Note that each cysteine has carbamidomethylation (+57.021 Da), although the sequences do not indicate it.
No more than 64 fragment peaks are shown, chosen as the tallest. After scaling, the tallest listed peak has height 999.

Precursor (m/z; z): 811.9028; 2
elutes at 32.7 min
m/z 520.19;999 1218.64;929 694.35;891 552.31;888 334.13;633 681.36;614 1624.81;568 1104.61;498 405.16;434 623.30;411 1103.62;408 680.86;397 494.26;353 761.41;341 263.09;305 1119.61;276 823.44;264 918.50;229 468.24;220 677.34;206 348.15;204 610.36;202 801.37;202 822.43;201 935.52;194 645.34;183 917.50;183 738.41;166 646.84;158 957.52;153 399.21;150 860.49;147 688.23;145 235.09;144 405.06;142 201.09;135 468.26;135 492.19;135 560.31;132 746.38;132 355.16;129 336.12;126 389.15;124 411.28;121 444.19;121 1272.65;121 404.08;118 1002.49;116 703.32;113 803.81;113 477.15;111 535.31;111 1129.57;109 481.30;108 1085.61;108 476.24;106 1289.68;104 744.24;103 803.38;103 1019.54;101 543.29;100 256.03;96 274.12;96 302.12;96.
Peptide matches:
* MMAADPALKAEFEAK [0.99]
Modified residues: none
Formula: C71H115N17O22S2
Precursor error: +4.1 ppm
Protein: Peptidase, M14 family (CCNA_00313, A0A0H3C5L8)
Protein positions: 555-569
Observed mass: 1621.791 Da
Fragment assignments: 520.19 b5, 1218.64 y11, 694.35 y6, 552.31 y10^2+, 334.13 b3, 681.36 y13^2+ M+1, 405.16 b4, 623.30 y5, 1103.62 y10, 680.86 y13^2+, 494.26 y4, 263.09 b2, 918.50 y8-17, 610.36 PALKAE internal, 801.37 b8, 822.43 y7, 935.52 y8, 645.34 y12^2+, 917.50 y8-18, 235.09 a2, 201.09 AE internal, 468.26 y8^2+, 492.19 a5, 746.38 y14^2+, 355.16 AADP internal, 389.15 MAAD internal, 1272.65 y12-17, 703.32 b13^2+, 1085.61 y10-18, 476.24 y4-18, 1289.68 y12, 803.38 precursor-17^2+

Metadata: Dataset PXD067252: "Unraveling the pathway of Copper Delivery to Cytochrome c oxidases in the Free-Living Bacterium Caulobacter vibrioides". Organism: Caulobacter vibrioides NA1000. Sample conditions: strain: NA1000; material: whole cells. Digestion of the proteins employed trypsin. Spectra from timsTOF Pro.